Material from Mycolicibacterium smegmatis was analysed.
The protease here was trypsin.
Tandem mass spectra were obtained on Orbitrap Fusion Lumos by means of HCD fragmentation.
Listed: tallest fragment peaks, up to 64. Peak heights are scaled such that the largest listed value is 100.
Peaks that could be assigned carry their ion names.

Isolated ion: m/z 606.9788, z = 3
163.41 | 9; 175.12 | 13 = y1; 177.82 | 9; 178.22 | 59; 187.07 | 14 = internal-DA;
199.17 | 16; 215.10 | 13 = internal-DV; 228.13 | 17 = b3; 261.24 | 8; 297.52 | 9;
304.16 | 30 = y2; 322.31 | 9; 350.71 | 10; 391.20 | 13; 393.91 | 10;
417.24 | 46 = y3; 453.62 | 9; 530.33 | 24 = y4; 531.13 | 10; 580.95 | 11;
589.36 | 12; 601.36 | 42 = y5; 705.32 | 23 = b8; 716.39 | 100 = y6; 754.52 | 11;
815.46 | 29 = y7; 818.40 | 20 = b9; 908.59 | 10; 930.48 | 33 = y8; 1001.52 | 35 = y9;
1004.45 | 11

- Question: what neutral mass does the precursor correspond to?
  Result 1817.915 Da; calc: (m/z − 1.00728) × 3.

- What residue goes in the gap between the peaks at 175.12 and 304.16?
  A difference of 129.04 is observed; it matches glutamate (E), residue mass 129.04.

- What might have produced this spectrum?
  AGVFSGDALADVDALLER
Reliability: 0.99

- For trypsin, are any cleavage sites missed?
  No site was missed.